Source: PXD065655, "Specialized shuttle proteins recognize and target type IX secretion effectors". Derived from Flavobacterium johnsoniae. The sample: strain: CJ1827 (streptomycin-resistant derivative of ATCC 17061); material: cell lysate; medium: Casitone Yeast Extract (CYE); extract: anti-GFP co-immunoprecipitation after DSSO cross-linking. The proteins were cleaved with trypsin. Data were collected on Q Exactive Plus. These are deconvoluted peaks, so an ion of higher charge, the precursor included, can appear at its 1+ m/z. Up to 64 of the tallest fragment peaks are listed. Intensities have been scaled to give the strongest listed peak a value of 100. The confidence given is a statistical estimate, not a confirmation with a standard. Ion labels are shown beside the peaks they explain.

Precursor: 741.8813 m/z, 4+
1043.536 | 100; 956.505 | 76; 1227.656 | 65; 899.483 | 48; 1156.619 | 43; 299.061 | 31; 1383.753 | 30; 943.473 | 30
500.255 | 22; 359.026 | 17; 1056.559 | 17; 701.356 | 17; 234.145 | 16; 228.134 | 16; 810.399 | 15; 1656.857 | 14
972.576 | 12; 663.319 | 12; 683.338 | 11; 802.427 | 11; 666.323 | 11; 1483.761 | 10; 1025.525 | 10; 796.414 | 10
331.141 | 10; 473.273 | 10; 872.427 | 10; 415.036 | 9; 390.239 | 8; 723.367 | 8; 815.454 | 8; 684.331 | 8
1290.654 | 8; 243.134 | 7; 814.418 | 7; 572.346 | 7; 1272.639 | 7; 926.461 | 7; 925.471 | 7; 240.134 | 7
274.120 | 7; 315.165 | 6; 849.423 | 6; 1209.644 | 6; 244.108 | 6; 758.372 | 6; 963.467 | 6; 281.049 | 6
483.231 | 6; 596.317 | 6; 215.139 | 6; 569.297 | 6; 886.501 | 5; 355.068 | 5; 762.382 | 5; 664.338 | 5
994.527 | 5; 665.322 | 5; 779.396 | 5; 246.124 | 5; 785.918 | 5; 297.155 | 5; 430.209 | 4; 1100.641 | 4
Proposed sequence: none found